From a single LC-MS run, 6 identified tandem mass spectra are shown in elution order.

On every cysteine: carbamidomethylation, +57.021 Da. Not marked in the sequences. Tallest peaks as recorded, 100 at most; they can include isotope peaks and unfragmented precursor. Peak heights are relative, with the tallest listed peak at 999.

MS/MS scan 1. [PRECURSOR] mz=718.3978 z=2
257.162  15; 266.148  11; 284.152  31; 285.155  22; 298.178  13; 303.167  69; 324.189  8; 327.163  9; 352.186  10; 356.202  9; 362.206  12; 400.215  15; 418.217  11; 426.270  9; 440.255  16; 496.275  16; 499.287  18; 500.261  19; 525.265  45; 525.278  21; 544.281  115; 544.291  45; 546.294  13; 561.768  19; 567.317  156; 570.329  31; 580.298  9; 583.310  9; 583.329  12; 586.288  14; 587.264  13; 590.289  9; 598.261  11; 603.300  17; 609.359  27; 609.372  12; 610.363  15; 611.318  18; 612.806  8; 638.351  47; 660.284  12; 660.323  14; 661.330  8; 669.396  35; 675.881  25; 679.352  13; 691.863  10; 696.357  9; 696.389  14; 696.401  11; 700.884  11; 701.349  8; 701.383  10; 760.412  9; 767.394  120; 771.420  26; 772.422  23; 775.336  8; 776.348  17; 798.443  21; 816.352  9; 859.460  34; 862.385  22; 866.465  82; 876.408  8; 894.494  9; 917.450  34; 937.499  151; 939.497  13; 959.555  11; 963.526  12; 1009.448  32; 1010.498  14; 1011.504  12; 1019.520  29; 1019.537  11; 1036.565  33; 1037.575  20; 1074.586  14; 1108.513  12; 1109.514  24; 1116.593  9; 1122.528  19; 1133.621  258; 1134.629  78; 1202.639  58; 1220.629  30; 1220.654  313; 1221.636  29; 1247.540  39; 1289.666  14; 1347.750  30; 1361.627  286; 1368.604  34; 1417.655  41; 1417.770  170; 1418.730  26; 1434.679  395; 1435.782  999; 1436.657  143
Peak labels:
y2-H2O 257.162
b3 303.167
y3 362.206
b4 400.215
int. PVAVE 496.275
b5 499.287
y4 525.265
y10 2+ 567.317
b6 570.329
int. PVAVEI 609.359
int. PVAVEI M+1 610.363
y5 638.351
b7 669.396
y6 767.394
b8 798.443
y7 866.465
b9-NH3 894.494
y8 937.499
y9-NH3 1019.537
y9 1036.565
y9 M+1 1037.575
b10 1074.586
y10-NH3 1116.593
y10 1133.621
y10 M+1 1134.629
y11-H2O 1202.639
y11 1220.654
b12 1289.666
parent 1435.782
Sequence: SKSPVAVEIYSQK (confidence 99%)

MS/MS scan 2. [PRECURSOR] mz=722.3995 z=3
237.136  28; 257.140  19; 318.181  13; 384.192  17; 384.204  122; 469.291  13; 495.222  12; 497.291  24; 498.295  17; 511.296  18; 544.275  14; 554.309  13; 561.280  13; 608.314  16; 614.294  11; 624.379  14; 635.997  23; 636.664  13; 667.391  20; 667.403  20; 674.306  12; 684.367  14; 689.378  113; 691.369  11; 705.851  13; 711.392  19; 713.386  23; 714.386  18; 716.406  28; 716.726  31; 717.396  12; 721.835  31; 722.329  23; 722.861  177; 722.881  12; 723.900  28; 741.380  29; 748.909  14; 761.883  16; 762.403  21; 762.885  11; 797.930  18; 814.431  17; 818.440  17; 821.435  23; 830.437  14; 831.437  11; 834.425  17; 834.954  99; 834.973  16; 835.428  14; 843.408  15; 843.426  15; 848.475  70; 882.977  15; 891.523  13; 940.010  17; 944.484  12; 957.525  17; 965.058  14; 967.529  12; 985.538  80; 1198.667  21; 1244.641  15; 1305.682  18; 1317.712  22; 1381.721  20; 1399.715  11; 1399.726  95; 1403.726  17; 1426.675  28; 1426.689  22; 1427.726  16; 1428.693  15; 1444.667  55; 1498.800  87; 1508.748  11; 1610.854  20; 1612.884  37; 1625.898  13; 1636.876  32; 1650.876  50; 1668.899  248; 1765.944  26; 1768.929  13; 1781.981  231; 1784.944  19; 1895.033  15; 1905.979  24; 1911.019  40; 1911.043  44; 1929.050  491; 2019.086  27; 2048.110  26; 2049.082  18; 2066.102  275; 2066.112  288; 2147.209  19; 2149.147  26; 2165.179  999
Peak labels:
b2 237.136
int. FIG 318.181
b3 384.204
a4 469.291
b4 497.291
b4 M+1 498.295
y4 511.296
b5 554.309
y5 624.379
b6 667.391
y19 3+ 689.378
y13-H2O 2+ 691.369
parent-H2O 3+ 716.406
parent-NH3 3+ 716.726
y14-NH3 2+ 741.380
b15-H2O 2+ 762.403
y15-NH3 2+ 797.930
y16 2+ 834.954
y7 848.475
y17-NH3 2+ 882.977
b18-H2O 2+ 944.484
b9 967.529
y8 985.538
y11 1198.667
b13 1317.712
y13-H2O 1381.721
y13 1399.715
y14 1498.800
b16-H2O 1636.876
y16-H2O 1650.876
y16 1668.899
b17 1768.929
y17 1781.981
b18 1905.979
y18-H2O 1911.043
y18 1929.050
b19 2019.086
y19-H2O 2048.110
y19-NH3 2049.082
y19 2066.102
parent 2165.179
Sequence: VHFIGLVSNGGVHSHINHLK (confidence 99%)

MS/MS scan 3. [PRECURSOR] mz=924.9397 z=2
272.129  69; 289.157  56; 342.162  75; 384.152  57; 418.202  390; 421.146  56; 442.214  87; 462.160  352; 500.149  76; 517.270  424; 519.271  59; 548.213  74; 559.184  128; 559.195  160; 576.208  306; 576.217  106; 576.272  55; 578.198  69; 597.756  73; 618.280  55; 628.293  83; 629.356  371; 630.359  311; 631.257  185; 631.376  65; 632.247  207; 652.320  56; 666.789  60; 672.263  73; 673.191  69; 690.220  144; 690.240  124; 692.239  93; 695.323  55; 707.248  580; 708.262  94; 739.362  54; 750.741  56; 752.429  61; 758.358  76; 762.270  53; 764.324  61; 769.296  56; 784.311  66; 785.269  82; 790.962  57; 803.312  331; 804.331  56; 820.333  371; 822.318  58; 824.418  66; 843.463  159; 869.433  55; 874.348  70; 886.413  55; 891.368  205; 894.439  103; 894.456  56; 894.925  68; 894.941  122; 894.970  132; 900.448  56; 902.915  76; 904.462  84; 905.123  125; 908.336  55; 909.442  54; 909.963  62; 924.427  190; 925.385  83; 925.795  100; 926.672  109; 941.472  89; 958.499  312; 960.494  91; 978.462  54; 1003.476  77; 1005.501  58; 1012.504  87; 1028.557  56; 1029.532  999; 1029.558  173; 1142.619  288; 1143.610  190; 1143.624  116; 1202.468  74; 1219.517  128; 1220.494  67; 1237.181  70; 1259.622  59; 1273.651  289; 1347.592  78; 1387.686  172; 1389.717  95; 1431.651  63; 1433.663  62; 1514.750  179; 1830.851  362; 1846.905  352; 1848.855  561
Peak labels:
y2-NH3 272.129
y2 289.157
y3 418.202
b4 462.160
y4 517.270
a5 548.213
b5-NH3 559.184
b5 576.208
b6-NH3 690.220
b6 707.248
b7-NH3 803.312
b7 820.333
y7 843.463
b8-NH3 874.348
b8 891.368
y9 1028.557
y9 M+1 1029.558
y13 1514.750
Sequence: SDMQNMIANNVIVENR isolated at M+1 (confidence 90%)

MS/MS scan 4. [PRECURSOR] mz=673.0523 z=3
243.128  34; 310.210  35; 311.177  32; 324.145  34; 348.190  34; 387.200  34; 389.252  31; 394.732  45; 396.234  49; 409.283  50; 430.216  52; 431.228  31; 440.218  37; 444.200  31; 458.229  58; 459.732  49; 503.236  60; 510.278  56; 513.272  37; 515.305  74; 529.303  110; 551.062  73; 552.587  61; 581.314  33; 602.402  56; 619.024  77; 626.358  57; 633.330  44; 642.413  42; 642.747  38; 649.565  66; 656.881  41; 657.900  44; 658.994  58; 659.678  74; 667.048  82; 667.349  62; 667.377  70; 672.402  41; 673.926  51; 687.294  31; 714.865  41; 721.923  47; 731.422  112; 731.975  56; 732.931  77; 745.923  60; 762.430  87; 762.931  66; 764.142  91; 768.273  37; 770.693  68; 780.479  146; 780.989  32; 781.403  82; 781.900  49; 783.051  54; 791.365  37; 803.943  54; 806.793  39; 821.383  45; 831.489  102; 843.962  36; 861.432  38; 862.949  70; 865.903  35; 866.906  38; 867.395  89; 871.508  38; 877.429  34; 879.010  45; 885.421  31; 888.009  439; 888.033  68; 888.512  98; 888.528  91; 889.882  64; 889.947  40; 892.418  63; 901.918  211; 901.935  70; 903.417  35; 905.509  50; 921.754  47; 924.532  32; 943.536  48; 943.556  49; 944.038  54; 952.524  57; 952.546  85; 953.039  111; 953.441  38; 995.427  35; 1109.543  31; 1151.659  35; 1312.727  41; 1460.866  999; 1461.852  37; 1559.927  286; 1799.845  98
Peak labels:
int. VPLV 409.283
b4-H2O 440.218
b4 458.229
y5-NH3 529.303
parent-H2O 3+ 667.048
parent-H2O 3+ M+1 667.377
y13-H2O 2+ 721.923
y14 2+ 780.479
y16-H2O 2+ 879.010
y16 2+ 888.009
y16 2+ M+1 888.512
y8 924.532
y17-H2O 2+ 943.536
y17-H2O 2+ M+1 944.038
y17 2+ 952.524
y10 1151.659
y13 1460.866
y14 1559.927
Sequence: IENTVPLVVQHLQNIATK (confidence 90%)

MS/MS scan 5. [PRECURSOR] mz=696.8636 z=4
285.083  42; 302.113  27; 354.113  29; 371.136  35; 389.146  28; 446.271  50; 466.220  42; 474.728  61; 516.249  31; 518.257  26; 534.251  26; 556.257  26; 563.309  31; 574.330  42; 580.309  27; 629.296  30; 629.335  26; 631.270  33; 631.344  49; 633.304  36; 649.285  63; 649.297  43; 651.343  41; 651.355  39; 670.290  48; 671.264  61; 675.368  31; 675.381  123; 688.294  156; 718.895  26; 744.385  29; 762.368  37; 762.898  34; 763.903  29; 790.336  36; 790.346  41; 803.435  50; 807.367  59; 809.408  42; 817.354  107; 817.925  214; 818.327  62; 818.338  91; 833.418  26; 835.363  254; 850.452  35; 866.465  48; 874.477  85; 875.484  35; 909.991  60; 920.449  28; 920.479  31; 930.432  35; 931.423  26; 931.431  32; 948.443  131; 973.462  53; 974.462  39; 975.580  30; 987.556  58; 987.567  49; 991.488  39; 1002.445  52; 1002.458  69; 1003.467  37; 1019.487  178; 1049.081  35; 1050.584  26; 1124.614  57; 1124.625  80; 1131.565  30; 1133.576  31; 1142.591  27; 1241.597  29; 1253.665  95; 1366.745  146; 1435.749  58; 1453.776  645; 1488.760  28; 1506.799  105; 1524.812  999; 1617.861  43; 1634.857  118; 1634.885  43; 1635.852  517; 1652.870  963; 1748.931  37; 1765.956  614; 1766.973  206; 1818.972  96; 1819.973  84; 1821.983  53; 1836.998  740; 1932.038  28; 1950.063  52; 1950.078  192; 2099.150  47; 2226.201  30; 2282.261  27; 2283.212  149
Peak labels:
b2 302.113
b3-H2O 371.136
b3 389.146
y4 446.271
y5 574.330
b6-H2O 670.290
y12-NH3 2+ 675.368
y6 675.381
b6 688.294
y14 2+ 762.898
y7 803.435
a7 807.367
b7-H2O 817.354
y15-H2O 2+ 817.925
b7 835.363
y8 874.477
y8 M+1 875.484
y17-H2O 2+ 909.991
a8 920.449
b8-H2O 930.432
b8-H2O M+1 931.431
b8 948.443
y9 987.556
a9 991.488
b9 1019.487
y19 2+ 1049.081
y10 1124.614
y11 1253.665
y12 1366.745
y13-H2O 1435.749
y13 1453.776
y14-H2O 1506.799
y14 1524.812
y15-H2O 1634.857
y15-NH3 1635.852
y15 1652.870
y16-NH3 1748.931
y16 1765.956
y16 M+1 1766.973
y17-H2O 1818.972
y17-H2O M+1 1819.973
y17 1836.998
y18-H2O 1932.038
y18 1950.078
y20 2226.201
y21 2283.212
Sequence: WDSLGEFLALQASLEHLAQTQGNKK (confidence 99%)

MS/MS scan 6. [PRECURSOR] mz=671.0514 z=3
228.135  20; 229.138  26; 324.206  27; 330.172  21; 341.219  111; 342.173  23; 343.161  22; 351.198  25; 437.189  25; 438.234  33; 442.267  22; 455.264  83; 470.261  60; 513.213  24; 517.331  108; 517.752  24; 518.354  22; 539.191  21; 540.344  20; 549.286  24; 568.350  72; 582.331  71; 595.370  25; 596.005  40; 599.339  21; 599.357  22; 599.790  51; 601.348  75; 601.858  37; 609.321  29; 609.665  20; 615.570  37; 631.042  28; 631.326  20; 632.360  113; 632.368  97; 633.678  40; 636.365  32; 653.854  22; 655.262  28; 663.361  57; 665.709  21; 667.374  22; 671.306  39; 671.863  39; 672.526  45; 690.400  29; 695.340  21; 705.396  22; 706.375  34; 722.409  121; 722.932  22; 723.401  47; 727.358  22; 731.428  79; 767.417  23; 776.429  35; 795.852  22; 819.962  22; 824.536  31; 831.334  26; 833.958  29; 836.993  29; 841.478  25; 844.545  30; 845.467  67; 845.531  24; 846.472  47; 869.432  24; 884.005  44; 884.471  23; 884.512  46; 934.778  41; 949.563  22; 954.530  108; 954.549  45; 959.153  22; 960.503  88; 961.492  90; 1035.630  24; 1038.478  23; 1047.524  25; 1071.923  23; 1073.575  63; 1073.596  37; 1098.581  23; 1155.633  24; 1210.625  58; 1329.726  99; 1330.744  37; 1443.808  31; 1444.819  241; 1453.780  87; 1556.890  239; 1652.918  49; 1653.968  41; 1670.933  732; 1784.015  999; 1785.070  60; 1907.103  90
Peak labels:
b2 228.135
b3 341.219
int. IDN 343.161
b4-NH3 438.234
b4 455.264
int. NILE 470.261
y5 517.331
b5 568.350
y11 2+ 601.348
y6 632.360
b12 2+ 690.400
y13 2+ 722.409
y7 731.428
b14-H2O 2+ 767.417
b14 2+ 776.429
y8 845.467
y8 M+1 846.472
y16-NH3 2+ 884.005
y16-NH3 2+ M+1 884.512
y9 960.503
y10 1073.575
y13 1443.808
y14 1556.890
y15-H2O 1652.918
y15 1670.933
y16 1784.015
Sequence: NIINILEKIDNVDGLLSK (confidence 99%)

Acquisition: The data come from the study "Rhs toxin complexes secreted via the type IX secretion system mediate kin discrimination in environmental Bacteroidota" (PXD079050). Origin (species): Chryseobacterium nematophagum. Conditions of this sample: material: culture supernatant (secreted proteins); genotype: wild type; time: overnight culture; extract: TCA precipitation. enzyme=trypsin. The data come from timsTOF HT.